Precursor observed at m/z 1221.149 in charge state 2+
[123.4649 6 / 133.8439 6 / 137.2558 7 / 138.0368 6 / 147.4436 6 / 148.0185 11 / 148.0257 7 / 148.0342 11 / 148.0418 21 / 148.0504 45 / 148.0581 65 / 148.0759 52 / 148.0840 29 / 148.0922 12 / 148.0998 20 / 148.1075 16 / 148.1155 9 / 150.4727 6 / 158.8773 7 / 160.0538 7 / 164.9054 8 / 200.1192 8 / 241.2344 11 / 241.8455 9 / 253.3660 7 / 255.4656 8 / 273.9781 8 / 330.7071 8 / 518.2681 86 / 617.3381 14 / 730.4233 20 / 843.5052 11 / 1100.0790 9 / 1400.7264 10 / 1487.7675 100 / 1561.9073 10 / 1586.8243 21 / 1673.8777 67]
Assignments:
m/z 518.2681: y5
m/z 617.3381: y6
m/z 730.4233: y7
m/z 843.5052: y8
m/z 1400.7264: y13
m/z 1487.7675: y14
m/z 1586.8243: y15
m/z 1673.8777: y16
Best candidate: VALQDAGLSVSDIN[+0.9840]DVILVGGQTR
Match probability: 75%
Alternative assignments: n/a

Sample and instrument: Digested with trypsin. Instrument | Orbitrap Fusion Lumos. Peaks come from MaxQuant's processed lists, in which most multiply charged fragments are given as 1+.